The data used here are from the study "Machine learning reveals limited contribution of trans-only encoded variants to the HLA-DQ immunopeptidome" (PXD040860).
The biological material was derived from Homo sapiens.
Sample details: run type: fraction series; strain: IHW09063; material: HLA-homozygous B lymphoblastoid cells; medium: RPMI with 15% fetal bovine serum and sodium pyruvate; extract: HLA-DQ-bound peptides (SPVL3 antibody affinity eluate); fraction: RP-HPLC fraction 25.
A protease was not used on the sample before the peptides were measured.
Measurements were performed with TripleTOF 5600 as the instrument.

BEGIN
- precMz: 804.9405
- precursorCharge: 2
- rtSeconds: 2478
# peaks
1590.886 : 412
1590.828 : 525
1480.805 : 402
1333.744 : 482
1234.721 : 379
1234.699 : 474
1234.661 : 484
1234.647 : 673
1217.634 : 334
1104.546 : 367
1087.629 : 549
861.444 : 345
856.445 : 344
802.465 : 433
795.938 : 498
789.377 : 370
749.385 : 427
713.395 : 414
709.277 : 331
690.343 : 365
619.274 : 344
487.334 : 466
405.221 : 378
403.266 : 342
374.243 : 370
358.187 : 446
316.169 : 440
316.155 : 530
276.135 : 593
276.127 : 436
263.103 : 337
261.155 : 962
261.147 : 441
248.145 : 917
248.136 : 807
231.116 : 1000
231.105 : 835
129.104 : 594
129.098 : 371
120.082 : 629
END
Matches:
1) QFVFDAVTDVIIKN (near certain, 99%)
Modified residues: none
Molecular formula: C75H117N17O22
Assigned peaks:
* 120.08 = imm F
* 248.14 = a2
* 261.16 = y2
* 263.10 = int FD
* 276.14 = b2
* 316.16 = int VTD
* 358.19 = b3-NH3
* 374.24 = y3
* 487.33 = y4
* 619.27 = b5-H2O
* 690.34 = b6-H2O
* 789.38 = b7-H2O
* 795.94 = p-H2O(2+)
* 802.47 = y7
* 1087.63 = y10
* 1104.55 = b10-H2O
* 1217.63 = b11-H2O
* 1234.66 = y11
* 1333.74 = y12
* 1480.81 = y13